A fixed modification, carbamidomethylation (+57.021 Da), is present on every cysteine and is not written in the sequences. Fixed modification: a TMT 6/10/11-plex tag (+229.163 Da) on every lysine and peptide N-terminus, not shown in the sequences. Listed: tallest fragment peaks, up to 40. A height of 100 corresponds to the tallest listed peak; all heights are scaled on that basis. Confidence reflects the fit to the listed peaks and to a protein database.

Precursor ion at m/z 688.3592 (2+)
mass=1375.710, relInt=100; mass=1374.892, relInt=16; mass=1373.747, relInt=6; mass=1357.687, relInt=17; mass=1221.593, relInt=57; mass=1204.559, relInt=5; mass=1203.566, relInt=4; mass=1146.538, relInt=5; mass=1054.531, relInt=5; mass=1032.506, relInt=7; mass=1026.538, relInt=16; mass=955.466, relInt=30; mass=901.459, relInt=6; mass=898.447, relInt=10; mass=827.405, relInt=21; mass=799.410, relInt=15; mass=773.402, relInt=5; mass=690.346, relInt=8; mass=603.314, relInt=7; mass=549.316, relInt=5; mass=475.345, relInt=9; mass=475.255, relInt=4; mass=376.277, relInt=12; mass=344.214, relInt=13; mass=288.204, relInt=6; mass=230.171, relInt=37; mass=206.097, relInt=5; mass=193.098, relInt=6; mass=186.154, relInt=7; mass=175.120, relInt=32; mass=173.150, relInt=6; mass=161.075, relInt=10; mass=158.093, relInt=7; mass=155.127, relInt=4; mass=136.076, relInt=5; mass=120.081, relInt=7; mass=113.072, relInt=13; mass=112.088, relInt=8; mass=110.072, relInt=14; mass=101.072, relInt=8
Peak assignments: 101.072 imm(Q), 110.072 imm(H), 112.088 imm(R-17), 120.081 imm(F), 158.093 y1-17, 175.120 y1, 230.171 whole tag, 344.214 b1, 475.255 b2, 549.316 y5, 603.314 b3, 690.346 b4, 773.402 y7, 799.410 a5, 827.405 b5, 898.447 b6, 901.459 y8, 955.466 b7, 1026.538 a8, 1032.506 y9, 1054.531 b8, 1375.710 p
What it could be:
* NMQSHAGVFR (very strong)
PTMs: only the fixed ones | Molecular formula: C56[13C]4H95N18[15N]O16S | Calculated mass: 1374.7029 Da | Intensity explained: 65% | Bonds covered: 9 of 9 | Organism: Cupriavidus necator | Neutral mass: 1374.704 Da | Residues the ladder does not order: none

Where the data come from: organism=Cupriavidus necator H16. Recorded for this sample: strain: H16; material: cells. Proteolysis: trypsin. Spectra from Q Exactive. The peak lists were processed by MaxQuant, which moves fragments of known charge to their 1+ m/z.